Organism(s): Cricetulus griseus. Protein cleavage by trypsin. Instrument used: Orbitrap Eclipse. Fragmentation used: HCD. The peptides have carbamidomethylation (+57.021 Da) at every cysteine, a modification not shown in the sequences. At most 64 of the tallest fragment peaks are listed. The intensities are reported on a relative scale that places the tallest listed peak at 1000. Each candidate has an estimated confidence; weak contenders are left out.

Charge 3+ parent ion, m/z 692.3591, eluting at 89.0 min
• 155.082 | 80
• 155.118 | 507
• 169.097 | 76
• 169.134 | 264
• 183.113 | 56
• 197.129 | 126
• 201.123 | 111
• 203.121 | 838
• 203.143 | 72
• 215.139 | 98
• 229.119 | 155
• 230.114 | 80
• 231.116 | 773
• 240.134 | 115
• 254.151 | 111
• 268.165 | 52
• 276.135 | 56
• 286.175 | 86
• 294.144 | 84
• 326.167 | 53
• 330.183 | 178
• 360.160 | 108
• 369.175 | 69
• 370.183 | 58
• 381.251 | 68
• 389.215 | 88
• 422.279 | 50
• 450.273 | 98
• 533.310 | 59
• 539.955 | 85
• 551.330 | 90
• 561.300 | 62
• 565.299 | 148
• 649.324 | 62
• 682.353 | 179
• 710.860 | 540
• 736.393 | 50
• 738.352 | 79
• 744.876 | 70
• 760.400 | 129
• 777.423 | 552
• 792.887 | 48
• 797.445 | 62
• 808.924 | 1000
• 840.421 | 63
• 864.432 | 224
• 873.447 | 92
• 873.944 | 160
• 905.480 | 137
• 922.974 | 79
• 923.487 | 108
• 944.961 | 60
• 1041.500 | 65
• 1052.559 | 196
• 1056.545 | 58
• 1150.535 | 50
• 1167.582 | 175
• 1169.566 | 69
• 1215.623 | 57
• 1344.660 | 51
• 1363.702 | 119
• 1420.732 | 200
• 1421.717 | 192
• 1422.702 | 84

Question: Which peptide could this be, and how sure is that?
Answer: VMVEPVGPVDFQPETFRK
Certainty: 99%

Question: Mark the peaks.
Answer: {"551.33": "y4", "777.42": "y6", "389.22": "y6(2+)", "905.48": "y7", "1052.56": "y8", "1167.58": "y9", "1363.70": "y11", "682.35": "y11(2+)", "1420.73": "y12", "710.86": "y12(2+)", "760.40": "y13(2+)", "808.92": "y14(2+)", "873.45": "y15(2+)", "922.97": "y16(2+)", "231.12": "b2", "330.18": "b3", "533.31": "y4-H2O", "1150.54": "y9-NH3", "864.43": "y15-H2O(2+)", "203.12": "a2", "155.08": "internal GP", "169.13": "internal PV-CO", "197.13": "internal PV", "201.12": "internal VE-CO", "229.12": "internal VE", "254.15": "internal PVG", "276.14": "internal FQ", "360.16": "internal MVE", "369.18": "internal GPVD", "450.27": "internal PVGPV", "565.30": "internal PVGPVD", "873.94": "y15(2+) 13C"}